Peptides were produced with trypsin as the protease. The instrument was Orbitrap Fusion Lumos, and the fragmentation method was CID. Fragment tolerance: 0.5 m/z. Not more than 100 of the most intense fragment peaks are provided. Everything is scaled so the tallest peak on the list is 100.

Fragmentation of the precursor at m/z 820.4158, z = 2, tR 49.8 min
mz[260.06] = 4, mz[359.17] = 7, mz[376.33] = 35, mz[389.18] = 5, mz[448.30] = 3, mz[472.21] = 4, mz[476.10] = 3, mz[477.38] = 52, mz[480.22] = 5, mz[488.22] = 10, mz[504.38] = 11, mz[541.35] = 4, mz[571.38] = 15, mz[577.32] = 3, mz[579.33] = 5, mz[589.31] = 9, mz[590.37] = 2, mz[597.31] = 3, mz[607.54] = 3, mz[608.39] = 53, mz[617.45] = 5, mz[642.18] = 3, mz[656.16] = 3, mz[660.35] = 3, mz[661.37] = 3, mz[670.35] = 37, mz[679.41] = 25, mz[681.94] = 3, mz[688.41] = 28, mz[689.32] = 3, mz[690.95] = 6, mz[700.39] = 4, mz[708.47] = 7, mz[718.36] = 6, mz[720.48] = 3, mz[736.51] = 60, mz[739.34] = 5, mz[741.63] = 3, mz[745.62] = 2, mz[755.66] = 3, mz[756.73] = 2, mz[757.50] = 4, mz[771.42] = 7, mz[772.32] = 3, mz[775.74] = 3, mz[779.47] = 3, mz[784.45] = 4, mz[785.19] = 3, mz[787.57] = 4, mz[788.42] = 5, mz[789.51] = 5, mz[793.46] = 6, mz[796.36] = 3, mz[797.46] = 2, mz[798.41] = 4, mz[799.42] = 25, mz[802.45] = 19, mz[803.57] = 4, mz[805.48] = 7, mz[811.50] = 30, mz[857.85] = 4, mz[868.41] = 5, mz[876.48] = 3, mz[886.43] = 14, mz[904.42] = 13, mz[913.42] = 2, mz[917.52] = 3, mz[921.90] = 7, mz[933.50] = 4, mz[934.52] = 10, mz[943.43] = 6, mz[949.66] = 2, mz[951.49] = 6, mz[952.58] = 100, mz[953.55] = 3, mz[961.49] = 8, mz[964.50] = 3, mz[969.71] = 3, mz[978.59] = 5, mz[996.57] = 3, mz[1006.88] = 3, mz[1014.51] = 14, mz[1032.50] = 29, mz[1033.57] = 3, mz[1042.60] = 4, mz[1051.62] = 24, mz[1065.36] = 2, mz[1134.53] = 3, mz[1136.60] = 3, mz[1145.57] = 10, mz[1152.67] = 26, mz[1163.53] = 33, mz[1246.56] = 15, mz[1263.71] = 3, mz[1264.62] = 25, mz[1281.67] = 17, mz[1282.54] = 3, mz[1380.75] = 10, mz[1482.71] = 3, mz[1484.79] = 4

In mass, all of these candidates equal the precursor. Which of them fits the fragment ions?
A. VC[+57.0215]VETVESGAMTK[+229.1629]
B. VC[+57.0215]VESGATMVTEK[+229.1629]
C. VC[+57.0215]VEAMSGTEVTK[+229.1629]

A: VC[+57.0215]VETVESGAMTK[+229.1629]. b and y ion matches: 21 for A, 11 for B and 13 for C.

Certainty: almost certain, 99%
Peak identities: {"y1": 376.33, "y2": 477.38, "y3": 608.39, "y4": 679.41, "y5": 736.51, "y7": 952.58, "y8": 1051.62, "y9": 1152.67, "y10": 1281.67, "y11": 1380.75, "y11^2": 690.95, "b2": 260.06, "b3": 359.17, "b4": 488.22, "b5": 589.31, "b6": 688.41, "b8": 904.42, "b9": 961.49, "b10": 1032.50, "b11": 1163.53, "b12": 1264.62, "y6-H2O": 805.48, "y7-H2O": 934.52, "y10-H2O": 1263.71, "b5-H2O": 571.38, "b6-H2O": 670.35, "b7-H2O": 799.42, "b8-H2O": 886.43, "b9-H2O": 943.43, "b10-H2O": 1014.51, "b11-H2O": 1145.57, "b12-H2O": 1246.56, "a6": 660.35, "a8": 876.48, "a9": 933.50, "precursor-H2O^2": 811.50, "b6 13C": 689.32, "y7 13C": 953.55, "y10 13C": 1282.54}